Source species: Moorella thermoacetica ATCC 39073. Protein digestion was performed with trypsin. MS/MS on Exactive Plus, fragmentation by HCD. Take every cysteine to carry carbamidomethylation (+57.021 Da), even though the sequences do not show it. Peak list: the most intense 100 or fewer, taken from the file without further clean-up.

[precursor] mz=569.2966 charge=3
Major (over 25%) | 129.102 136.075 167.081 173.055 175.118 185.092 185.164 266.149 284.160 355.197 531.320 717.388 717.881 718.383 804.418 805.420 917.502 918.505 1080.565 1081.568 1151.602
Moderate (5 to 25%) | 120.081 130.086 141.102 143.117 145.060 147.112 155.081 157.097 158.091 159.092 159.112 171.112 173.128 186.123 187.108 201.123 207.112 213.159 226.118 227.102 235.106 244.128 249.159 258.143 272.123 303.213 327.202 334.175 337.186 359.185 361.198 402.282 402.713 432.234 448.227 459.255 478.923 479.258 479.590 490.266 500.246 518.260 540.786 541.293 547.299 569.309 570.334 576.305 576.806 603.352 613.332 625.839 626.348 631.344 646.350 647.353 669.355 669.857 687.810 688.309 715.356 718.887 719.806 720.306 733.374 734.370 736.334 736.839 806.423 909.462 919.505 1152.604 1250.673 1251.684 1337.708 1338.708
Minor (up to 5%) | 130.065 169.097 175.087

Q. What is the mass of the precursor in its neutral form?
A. Mass (neutral) 1704.868 Da, computed as (m/z − 1.00728) × 3.

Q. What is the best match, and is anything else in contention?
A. DGVPSVAYLSADEVKR (confidence 0.99)

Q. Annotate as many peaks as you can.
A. 129.10 is GV-CO internal, 136.08 is imm Y, 143.12 is VA-CO internal, 145.06 is a2, 157.10 is GV internal, 158.09 is y1-NH3, 159.11 is SV-CO internal, 167.08 is PS-H2O internal, 169.10 is SV-H2O internal, 171.11 is VA internal, 173.06 is b2, 173.13 is LS-CO internal, 175.12 is y1, 185.09 is PS internal, 187.11 is SV internal, 201.12 is LS internal, 207.11 is AY-CO internal, 235.11 is AY internal, 244.13 is a3, 258.14 is SVA internal, 266.15 is VPS-H2O internal, 272.12 is b3, 284.16 is VPS internal, 303.21 is y2, 334.18 is VAY internal, 355.20 is PSVA internal, 402.28 is y3, 402.71 is y7 2+, 459.26 is y8 2+, 478.92 is y13 3+, 479.26 is y13 3+ isotope, 479.59 is y13 3+ 2nd isotope, 518.26 is PSVAY internal, 531.32 is y4, 540.79 is y9 2+, 541.29 is y9 2+ isotope, 576.31 is y10 2+, 576.81 is y10 2+ isotope, 625.84 is y11 2+, 631.34 is PSVAYL internal, 646.35 is y5, 647.35 is y5 isotope, 669.36 is y12 2+, 669.86 is y12 2+ isotope, 717.39 is y6, 804.42 is y7, 805.42 is y7 isotope, 806.42 is y7 2nd isotope, 917.50 is y8, 918.51 is y8 isotope, 919.51 is y8 2nd isotope, 1080.57 is y9, 1081.57 is y9 isotope, 1151.60 is y10, 1152.60 is y10 isotope, 1250.67 is y11, 1251.68 is y11 isotope, 1337.71 is y12, 1338.71 is y12 isotope